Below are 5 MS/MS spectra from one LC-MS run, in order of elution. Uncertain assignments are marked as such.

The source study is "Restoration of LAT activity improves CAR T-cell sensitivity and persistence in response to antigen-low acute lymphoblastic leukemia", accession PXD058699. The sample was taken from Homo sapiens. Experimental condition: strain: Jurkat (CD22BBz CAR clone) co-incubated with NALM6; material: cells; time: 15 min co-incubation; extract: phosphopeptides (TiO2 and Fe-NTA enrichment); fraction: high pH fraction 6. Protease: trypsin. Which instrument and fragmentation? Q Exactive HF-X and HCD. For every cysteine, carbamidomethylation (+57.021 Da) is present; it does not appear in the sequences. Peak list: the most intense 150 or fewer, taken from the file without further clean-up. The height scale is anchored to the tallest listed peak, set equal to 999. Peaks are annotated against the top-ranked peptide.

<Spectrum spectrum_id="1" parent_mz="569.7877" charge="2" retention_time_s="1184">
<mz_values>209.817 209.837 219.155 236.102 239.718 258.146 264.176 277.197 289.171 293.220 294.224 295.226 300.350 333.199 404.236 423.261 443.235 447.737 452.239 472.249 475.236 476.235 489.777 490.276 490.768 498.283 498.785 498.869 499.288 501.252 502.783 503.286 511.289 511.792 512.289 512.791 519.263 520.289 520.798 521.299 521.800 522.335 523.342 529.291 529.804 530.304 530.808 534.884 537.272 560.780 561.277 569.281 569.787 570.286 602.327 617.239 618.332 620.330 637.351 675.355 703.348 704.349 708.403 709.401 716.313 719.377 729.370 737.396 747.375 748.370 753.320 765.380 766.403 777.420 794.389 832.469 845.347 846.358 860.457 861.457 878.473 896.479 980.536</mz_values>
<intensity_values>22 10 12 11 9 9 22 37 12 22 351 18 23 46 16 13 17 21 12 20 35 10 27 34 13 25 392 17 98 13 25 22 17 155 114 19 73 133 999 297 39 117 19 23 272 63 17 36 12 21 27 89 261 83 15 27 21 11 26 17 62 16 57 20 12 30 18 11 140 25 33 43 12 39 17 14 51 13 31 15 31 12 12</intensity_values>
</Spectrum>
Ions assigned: {"520.798": "precursor-H3PO4(2+)", "294.224": "y2", "521.299": "precursor-H3PO4(2+) isotope", "569.787": "precursor(2+)", "747.375": "b7-H3PO4", "522.335": "y4", "570.286": "precursor(2+) isotope", "519.263": "b5-H3PO4", "708.403": "y6", "845.347": "b7", "333.199": "b3-H3PO4", "777.420": "y7-H3PO4", "521.800": "precursor-H3PO4(2+) 2nd isotope", "277.197": "y2-NH3", "860.457": "b8-H3PO4", "878.473": "y8-H3PO4", "561.277": "precursor-NH3(2+)", "617.239": "b5", "637.351": "y5", "264.176": "b2", "560.780": "precursor-H2O(2+)", "618.332": "b6-H3PO4", "709.401": "y6 isotope", "523.342": "y4 isotope", "295.226": "y2 isotope", "404.236": "b4-H3PO4", "861.457": "b8-H3PO4 isotope", "423.261": "y3", "846.358": "b7 isotope", "716.313": "b6", "620.330": "y5-NH3"}
Peptide: R[+6.0201]TS[+79.9663]ADVEIR[+6.0201] (prob. 98%)
Explained intensity: 57%; Protein: Helicase SRCAP (SRCAP, Q6ZRS2)

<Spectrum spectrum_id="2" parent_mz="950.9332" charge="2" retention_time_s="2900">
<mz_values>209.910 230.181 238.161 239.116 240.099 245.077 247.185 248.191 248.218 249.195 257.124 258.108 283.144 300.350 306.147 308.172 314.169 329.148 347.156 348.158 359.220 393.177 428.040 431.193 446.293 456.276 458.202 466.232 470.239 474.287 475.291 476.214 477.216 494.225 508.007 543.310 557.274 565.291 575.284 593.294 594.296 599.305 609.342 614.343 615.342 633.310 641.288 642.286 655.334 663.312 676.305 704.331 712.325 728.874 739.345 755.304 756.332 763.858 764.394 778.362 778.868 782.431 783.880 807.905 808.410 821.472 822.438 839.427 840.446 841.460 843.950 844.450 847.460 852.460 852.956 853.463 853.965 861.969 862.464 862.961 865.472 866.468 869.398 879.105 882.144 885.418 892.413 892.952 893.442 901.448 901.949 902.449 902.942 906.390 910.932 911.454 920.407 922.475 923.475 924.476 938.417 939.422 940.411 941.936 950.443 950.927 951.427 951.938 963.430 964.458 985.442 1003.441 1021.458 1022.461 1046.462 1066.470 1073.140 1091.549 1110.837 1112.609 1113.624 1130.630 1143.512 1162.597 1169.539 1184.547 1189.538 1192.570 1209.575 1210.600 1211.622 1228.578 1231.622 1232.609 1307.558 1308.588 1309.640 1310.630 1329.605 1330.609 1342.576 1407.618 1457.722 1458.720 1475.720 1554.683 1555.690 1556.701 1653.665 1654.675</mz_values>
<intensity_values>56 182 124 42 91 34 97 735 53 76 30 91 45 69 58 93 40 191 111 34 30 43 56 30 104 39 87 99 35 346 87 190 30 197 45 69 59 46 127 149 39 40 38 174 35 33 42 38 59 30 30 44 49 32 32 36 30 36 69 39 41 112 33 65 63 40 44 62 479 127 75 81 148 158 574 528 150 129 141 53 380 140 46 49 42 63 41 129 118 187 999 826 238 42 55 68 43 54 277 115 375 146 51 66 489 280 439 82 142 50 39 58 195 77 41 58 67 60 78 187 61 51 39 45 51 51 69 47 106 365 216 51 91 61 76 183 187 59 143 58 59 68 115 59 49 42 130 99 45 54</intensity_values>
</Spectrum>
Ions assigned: {"901.949": "precursor-H3PO4(2+)", "902.449": "precursor-H3PO4(2+) isotope", "248.191": "y2", "840.446": "y8-H3PO4", "951.427": "precursor(2+) isotope", "865.472": "b9-H3PO4", "938.417": "y8", "1210.600": "y11-H3PO4", "474.287": "y4", "950.927": "precursor(2+)", "494.225": "b5", "1021.458": "y9-H3PO4", "329.148": "b4-H2O", "476.214": "b5-H2O", "1309.640": "y12-H3PO4", "1308.588": "y11", "230.181": "y2-H2O", "614.343": "y6-H3PO4", "593.294": "b6", "939.422": "y8 isotope", "1329.605": "b13-H3PO4", "963.430": "b9", "866.468": "b9-H3PO4 isotope", "1555.690": "b15-H3PO4", "575.284": "b6-H2O", "782.431": "b8", "347.156": "b4", "466.232": "a5", "1556.701": "b15-H3PO4 isotope", "258.108": "b3-H2O", "475.291": "y4 isotope", "1022.461": "y9-H3PO4 isotope", "249.195": "y2 isotope", "543.310": "y5-H3PO4", "1189.538": "b11", "764.394": "y14-H3PO4(2+)", "1407.618": "y12", "941.936": "precursor-H2O(2+)", "807.905": "y15-H3PO4(2+)", "808.410": "y15-H3PO4(2+) isotope", "1091.549": "b11-H3PO4", "655.334": "y12-H3PO4(2+)", "306.147": "internal-SAF", "1330.609": "b13-H3PO4 isotope", "1654.675": "b15 isotope", "712.325": "y6", "1162.597": "b12-H3PO4", "1653.665": "b15", "704.331": "y12(2+)", "393.177": "internal-SSAF", "920.407": "y8-H2O", "1554.683": "y13", "641.288": "y5", "778.868": "b15-H3PO4(2+) isotope", "594.296": "b6 isotope", "456.276": "y4-H2O", "778.362": "b15-H3PO4(2+)", "615.342": "y6-H3PO4 isotope", "348.158": "b4 isotope", "728.874": "y13-H3PO4(2+)", "477.216": "b5-H2O isotope", "359.220": "y3-H2O"}
Peptide: TSSAFVGK[+4.0251]T[+79.9663]PEAS[+79.9663]PEPK[+4.0251] (prob. 99%)
Explained intensity: 56%; Protein: 26S proteasome non-ATPase regulatory subunit 1 (PSMD1, Q99460)

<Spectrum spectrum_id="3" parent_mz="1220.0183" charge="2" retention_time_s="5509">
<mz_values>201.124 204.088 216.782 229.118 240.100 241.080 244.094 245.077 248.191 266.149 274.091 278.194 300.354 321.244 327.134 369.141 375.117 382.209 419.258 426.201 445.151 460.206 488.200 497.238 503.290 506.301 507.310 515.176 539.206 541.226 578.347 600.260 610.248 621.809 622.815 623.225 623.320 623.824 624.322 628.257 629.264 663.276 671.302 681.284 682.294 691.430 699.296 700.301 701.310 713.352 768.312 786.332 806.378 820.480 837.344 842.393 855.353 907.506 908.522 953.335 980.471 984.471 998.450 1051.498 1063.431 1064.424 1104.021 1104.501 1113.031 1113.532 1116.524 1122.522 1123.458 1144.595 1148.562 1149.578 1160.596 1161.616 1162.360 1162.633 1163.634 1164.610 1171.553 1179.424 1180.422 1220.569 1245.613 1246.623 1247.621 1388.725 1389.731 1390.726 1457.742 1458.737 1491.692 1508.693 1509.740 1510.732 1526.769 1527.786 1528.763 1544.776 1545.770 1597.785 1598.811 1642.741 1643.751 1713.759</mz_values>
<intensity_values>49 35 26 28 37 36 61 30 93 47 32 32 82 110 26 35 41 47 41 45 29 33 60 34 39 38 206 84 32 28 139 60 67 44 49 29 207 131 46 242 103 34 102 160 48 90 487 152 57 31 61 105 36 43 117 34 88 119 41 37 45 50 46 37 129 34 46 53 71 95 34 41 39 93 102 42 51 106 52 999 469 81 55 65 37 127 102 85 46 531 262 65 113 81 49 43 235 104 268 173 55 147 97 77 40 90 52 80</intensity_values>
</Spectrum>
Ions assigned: {"1162.633": "y12", "1388.725": "y14", "699.296": "b8-H3PO4", "1163.634": "y12 isotope", "1389.731": "y14 isotope", "628.257": "b7-H3PO4", "507.310": "y5", "700.301": "b8-H3PO4 isotope", "1544.776": "y16-H3PO4", "578.347": "y6", "907.506": "y9", "1457.742": "y15-H3PO4", "321.244": "y3", "786.332": "b9-H3PO4", "629.264": "b7-H3PO4 isotope", "1545.770": "y16-H3PO4 isotope", "1642.741": "y16", "691.430": "y7", "1458.737": "y15-H3PO4 isotope", "1390.726": "y14 2nd isotope", "1179.424": "b12-H3PO4", "244.094": "internal-GEG", "488.200": "b5", "701.310": "b8-H3PO4 2nd isotope", "1643.751": "y16 isotope", "820.480": "y8", "375.117": "b4", "953.335": "b10-H3PO4", "1180.422": "b12-H3PO4 isotope", "460.206": "a5"}
Peptide: SDDGLS[+79.9663]AASS[+79.9663]PEPGTSELAGEGLK[+4.0251] (prob. 95%)
Explained intensity: 50%; Protein: B-cell lymphoma/leukemia 11B (BCL11B, Q9C0K0)

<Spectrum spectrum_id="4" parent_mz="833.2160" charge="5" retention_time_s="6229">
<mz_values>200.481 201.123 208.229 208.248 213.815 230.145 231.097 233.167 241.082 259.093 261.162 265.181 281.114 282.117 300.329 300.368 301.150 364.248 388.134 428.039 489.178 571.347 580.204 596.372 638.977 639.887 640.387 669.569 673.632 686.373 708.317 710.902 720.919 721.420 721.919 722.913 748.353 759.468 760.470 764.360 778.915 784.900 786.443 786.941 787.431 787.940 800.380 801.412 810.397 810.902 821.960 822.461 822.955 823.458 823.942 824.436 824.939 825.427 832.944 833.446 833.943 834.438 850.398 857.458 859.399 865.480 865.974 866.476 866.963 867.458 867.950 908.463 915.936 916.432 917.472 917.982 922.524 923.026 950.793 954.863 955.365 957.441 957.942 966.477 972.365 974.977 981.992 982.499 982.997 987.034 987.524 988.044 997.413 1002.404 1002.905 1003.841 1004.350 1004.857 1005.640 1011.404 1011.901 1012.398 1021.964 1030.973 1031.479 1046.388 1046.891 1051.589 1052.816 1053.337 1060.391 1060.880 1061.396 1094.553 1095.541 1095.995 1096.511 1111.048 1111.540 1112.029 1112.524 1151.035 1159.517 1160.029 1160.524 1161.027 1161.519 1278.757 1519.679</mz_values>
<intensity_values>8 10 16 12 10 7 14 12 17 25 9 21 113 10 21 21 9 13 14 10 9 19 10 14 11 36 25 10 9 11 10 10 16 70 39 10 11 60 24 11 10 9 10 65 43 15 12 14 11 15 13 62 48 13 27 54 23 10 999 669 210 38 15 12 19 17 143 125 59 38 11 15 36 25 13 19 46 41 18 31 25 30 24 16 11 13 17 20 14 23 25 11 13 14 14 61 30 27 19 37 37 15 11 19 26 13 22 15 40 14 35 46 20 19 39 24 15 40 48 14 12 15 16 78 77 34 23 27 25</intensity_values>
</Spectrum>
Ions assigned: {"865.974": "y16(2+)", "866.476": "y16(2+) isotope", "1160.029": "b19(2+)", "1160.524": "b19(2+) isotope", "721.420": "y13(2+)", "786.941": "y14(2+)", "822.461": "y15(2+)", "759.468": "y7", "866.963": "b15-H3PO4(2+)", "1111.540": "b19-H3PO4(2+) isotope", "922.524": "y17(2+)", "923.026": "y17(2+) isotope", "1111.048": "b19-H3PO4(2+)", "721.919": "y13(2+) isotope", "867.458": "b15-H3PO4(2+) isotope", "639.887": "y12(2+)", "915.936": "b15(2+)", "1161.027": "b19(2+) 2nd isotope", "957.441": "b16-H2O(2+)", "1278.757": "y12", "1031.479": "b17(2+) isotope", "916.432": "b15(2+) isotope", "640.387": "y12(2+) isotope", "259.093": "internal-EE", "1519.679": "b12", "957.942": "b16-H2O(2+) isotope", "760.470": "y7 isotope", "1161.519": "b19(2+) 3rd isotope", "987.034": "y18(2+)", "265.181": "y2", "982.499": "b17-H3PO4(2+) isotope", "859.399": "b14(2+)", "1030.973": "b17(2+)", "1005.640": "y9", "241.082": "internal-EE-H2O", "981.992": "b17-H3PO4(2+)", "966.477": "b16(2+)", "1151.035": "b19-H2O(2+)", "810.902": "b14-H3PO4(2+) isotope", "850.398": "b14-H2O(2+)", "231.097": "internal-TE", "388.134": "internal-EEE", "982.997": "b17-H3PO4(2+) 2nd isotope", "596.372": "y11(2+)", "917.472": "b16-H3PO4(2+)", "364.248": "y3", "857.458": "y16-NH3(2+)", "810.397": "b14-H3PO4(2+)", "1021.964": "b17-H2O(2+)", "201.123": "internal-LS", "301.150": "internal-SVN"}
Peptide: FSS[+79.9663]LSYK[+4.0251]SR[+6.0201]EEDPTLTEEEISAMYSSVNK[+4.0251]PGQLVNK[+4.0251] (prob. 30%) or FSSLS[+79.9663]YK[+4.0251]SR[+6.0201]EEDPTLTEEEISAMYSSVNK[+4.0251]PGQLVNK[+4.0251] (prob. 25%) or FS[+79.9663]SLSYK[+4.0251]SR[+6.0201]EEDPTLTEEEISAMYSSVNK[+4.0251]PGQLVNK[+4.0251] (prob. 25%) or FSSLSYK[+4.0251]S[+79.9663]R[+6.0201]EEDPTLTEEEISAMYSSVNK[+4.0251]PGQLVNK[+4.0251] (prob. 15%)
Protein: Phosphoprotein associated with glycosphingolipid-enriched microdomains 1 (PAG1, Q9NWQ8)

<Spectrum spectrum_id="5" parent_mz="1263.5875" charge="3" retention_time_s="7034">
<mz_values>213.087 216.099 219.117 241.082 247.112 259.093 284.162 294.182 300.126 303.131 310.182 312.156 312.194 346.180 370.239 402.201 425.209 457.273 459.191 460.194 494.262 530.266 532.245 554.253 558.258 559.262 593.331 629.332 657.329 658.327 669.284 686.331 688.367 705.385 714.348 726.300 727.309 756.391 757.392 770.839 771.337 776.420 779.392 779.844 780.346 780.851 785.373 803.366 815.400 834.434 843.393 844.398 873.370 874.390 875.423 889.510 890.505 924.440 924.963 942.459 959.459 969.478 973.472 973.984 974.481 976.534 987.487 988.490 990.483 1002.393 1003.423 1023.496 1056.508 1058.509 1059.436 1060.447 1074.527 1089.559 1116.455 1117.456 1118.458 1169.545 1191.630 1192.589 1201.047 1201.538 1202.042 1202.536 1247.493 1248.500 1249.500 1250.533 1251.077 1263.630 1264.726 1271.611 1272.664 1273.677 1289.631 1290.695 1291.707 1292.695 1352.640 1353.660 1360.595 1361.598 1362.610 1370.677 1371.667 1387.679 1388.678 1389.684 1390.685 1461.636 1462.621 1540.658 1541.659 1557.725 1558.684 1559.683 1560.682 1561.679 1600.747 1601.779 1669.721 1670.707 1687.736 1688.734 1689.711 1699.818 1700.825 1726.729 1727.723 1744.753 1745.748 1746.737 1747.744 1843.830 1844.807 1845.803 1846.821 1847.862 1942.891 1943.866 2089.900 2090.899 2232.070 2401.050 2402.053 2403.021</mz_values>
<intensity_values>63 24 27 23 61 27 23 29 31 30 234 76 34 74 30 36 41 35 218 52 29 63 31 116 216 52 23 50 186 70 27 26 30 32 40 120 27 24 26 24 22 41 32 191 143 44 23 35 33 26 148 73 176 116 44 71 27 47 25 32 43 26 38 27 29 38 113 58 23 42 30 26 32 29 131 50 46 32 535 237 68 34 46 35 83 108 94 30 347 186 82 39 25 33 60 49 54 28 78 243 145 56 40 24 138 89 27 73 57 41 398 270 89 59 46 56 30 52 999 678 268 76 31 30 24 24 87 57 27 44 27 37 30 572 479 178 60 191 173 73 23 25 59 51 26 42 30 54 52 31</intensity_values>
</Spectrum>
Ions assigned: {"1558.684": "y14", "1559.683": "y14 isotope", "1744.753": "y16", "1116.455": "y10", "1745.748": "y16 isotope", "1388.678": "b13", "1247.493": "y11", "1389.684": "b13 isotope", "1560.682": "y14 2nd isotope", "1290.695": "b13-H3PO4", "1117.456": "y10 isotope", "310.182": "y2", "459.191": "internal-PDVM[+15.9949]", "558.258": "internal-PDVM[+15.9949]V", "1843.830": "y17", "779.844": "y14(2+)", "657.329": "internal-PDVM[+15.9949]VV", "1248.500": "y11 isotope", "1746.737": "y16 2nd isotope", "873.370": "y7", "1291.707": "b13-H3PO4 isotope", "780.346": "y14(2+) isotope", "1360.595": "y12", "1059.436": "y9", "726.300": "y6", "874.390": "b8", "554.253": "y4", "987.487": "b9", "1390.685": "b13 2nd isotope", "1361.598": "y12 isotope", "1687.736": "y15", "1201.047": "y22(2+)", "1249.500": "y11 2nd isotope", "1289.631": "b12", "312.156": "internal-VPD", "1561.679": "y14 3rd isotope", "346.180": "internal-VM[+15.9949]V", "1370.677": "b13-H2O", "889.510": "b9-H3PO4", "658.327": "internal-PDVM[+15.9949]VV isotope", "1118.458": "y10 2nd isotope", "213.087": "internal-PD", "247.112": "internal-VM[+15.9949]", "1747.744": "y16 3rd isotope", "1942.891": "y18", "1461.636": "y13", "988.490": "b9 isotope", "1688.734": "y15 isotope", "1540.658": "y14-H2O", "2401.050": "y22", "460.194": "internal-PDVM[+15.9949] isotope", "2402.053": "y22 isotope", "559.262": "internal-PDVM[+15.9949]V isotope", "1060.447": "y9 isotope", "1271.611": "b24(2+)", "1191.630": "b12-H3PO4", "1074.527": "b10", "780.851": "y14(2+) 2nd isotope", "1699.818": "b16", "1002.393": "y8", "2090.899": "y19 isotope", "776.420": "b8-H3PO4", "425.209": "y3", "976.534": "b10-H3PO4", "973.472": "b18(2+)", "1726.729": "y16-H2O", "402.201": "internal-SSQV", "803.366": "b7", "457.273": "b5-H3PO4", "312.194": "internal-PTL", "1056.508": "b10-H2O", "705.385": "b7-H3PO4", "1600.747": "b15", "300.126": "b2", "370.239": "b4-H3PO4", "1541.659": "y14-H2O isotope", "303.131": "internal-SSQ", "1727.723": "y16-H2O isotope", "294.182": "internal-PTL-H2O", "669.284": "y5", "219.117": "internal-VM[+15.9949]-CO", "1700.825": "b16 isotope", "1362.610": "y12 2nd isotope", "727.309": "y6 isotope", "969.478": "b9-H2O", "686.331": "b13-NH3(2+)", "2089.900": "y19", "1669.721": "y15-H2O", "770.839": "y14-H2O(2+)", "216.099": "internal-SQ", "771.337": "y14-H2O(2+) isotope"}
Peptide: K[+4.0251]S[+79.9663]PASTFALSSQVPDVM[+15.9949]VVGEPTLMGGEFGDEDER[+6.0201] (prob. 95%)
Explained intensity: 81%; Protein: LIM domain-binding protein 1 (LDB1, Q86U70)